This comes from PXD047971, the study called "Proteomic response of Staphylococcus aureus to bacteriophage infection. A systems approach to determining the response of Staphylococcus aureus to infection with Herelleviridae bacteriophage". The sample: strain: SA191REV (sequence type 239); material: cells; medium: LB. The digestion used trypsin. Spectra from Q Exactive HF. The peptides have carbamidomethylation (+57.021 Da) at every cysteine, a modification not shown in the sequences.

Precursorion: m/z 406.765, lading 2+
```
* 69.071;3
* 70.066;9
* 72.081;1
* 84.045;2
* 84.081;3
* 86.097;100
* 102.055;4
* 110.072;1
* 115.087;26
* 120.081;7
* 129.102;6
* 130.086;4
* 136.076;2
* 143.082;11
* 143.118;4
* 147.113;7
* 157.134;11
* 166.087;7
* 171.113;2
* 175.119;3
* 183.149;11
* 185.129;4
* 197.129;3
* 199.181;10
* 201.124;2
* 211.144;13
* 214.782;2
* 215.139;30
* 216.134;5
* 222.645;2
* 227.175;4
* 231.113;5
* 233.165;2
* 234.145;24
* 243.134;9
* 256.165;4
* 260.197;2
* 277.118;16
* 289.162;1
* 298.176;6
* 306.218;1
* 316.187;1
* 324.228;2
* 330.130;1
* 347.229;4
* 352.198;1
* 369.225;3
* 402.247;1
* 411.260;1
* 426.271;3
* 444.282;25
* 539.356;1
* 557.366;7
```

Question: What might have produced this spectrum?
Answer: AAILPLSK
Confidence: 99%

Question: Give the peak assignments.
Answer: 70.07 imm(P) | 84.08 imm(K-NH3) | 86.10 imm(L/I) | 115.09 a2 | 129.10 y1-H2O | 130.09 y1-NH3 | 143.08 b2 | 147.11 y1 | 157.13 internal AI-CO | 183.15 internal LP-CO | 185.13 internal AI | 199.18 internal IL-CO | 201.12 internal LS | 211.14 internal LP | 216.13 y2-H2O | 222.65 y4++ | 227.18 internal IL | 234.15 y2 | 256.17 b3 | 298.18 internal PLS | 324.23 internal ILP | 347.23 y3 | 411.26 internal LPLS | 426.27 y4-H2O | 444.28 y4 | 539.36 y5-H2O | 557.37 y5